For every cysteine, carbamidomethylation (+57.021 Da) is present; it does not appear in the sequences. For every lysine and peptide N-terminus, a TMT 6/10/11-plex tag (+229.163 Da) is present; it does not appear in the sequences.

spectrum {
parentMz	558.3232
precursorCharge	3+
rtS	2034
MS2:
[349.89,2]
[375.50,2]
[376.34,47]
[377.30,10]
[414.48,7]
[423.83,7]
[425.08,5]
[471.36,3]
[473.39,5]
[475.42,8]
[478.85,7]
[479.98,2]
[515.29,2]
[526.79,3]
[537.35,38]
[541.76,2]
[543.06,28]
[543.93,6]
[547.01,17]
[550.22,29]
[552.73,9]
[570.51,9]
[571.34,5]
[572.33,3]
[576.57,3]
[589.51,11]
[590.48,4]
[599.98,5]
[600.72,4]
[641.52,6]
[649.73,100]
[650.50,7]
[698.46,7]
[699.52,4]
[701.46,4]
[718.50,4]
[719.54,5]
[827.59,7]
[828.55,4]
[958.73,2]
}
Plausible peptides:
1) QLVQEQENVK | 0.99
Modified residues: only the fixed ones | Chemical formula: C67[13C]8H127N17[15N]2O23 | Mass error: -5.0 ppm | Matched intensity: 58% | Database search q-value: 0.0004 | Protein: Desmoplakin (Dsp, E9Q557) | Protein positions: 1679-1688 | Organism: Mus musculus | Precursor neutral mass: 1671.948 Da | Stretches of unproven order: Q1-L2
Peak annotations: 376.34 (y1) | 475.42 (y2) | 589.51 (y3) | 718.50 (y4) | 423.83 (y5^2) | 471.36 (b2) | 570.51 (b3) | 698.46 (b4) | 827.59 (b5) | 543.06 (b7^2) | 599.98 (b8^2) | 649.73 (b9^2) | 701.46 (y4-17) | 377.30 (y1 13C) | 590.48 (y3 13C)

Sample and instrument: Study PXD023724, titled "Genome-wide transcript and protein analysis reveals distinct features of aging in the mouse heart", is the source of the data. Source species: Mus musculus. Recorded for this sample: strain: Diversity Outbred; material: heart; mixed in run: 10 mice of ages 6, 12 and 18 months, both sexes. Enzymatic digestion was performed using trypsin. Instrument = Orbitrap Fusion; fragmentation = CID. Fragment tolerance: 0.5 m/z.